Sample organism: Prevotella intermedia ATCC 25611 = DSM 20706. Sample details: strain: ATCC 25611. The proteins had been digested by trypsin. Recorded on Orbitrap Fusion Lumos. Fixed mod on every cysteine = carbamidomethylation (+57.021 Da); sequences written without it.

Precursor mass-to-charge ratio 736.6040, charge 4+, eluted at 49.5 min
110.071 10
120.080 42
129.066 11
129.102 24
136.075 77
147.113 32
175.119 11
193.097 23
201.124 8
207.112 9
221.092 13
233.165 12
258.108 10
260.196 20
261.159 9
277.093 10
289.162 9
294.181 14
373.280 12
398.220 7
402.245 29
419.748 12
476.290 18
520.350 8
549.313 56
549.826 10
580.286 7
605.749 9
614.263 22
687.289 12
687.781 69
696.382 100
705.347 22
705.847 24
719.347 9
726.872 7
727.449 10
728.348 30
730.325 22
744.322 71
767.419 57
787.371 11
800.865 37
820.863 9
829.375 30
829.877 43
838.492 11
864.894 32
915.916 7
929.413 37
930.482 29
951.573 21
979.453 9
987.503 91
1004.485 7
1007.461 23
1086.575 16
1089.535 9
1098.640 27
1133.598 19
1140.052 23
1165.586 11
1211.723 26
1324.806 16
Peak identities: 110.071 [H immonium] | 120.080 [F immonium] | 129.066 [int(GA)] | 136.075 [Y immonium] | 175.119 [y1] | 193.097 [int(GY-CO)] | 221.092 [int(GY)] | 233.165 [a2] | 258.108 [int(GAE)] | 261.159 [b2] | 289.162 [y2] | 398.220 [b3] | 402.245 [y3] | 549.313 [y4] | 605.749 [b10-NH3 2+] | 614.263 [b10 2+] | 687.781 [b11 2+] | 696.382 [y5] | 744.322 [b12 2+] | 767.419 [y6] | 800.865 [b13 2+] | 820.863 [b14-NH3 2+] | 829.375 [b14 2+] | 829.877 [b14 2+ M+1] | 864.894 [b15 2+] | 929.413 [b16 2+] | 930.482 [y7] | 979.453 [b8-H2O] | 987.503 [y8] | 1007.461 [b18 2+] | 1086.575 [y9]
Possible peptides:
- FLHANHNYN[+0.9840]DM[+15.9949]LLGAEVGYAFFINR (confidence 45%)
- FLHAN[+0.9840]HNYNDM[+15.9949]LLGAEVGYAFFINR (confidence 25%)
- FLHANHN[+0.9840]YNDM[+15.9949]LLGAEVGYAFFINR (confidence 25%)
Positional isomers that this scan does not fully resolve.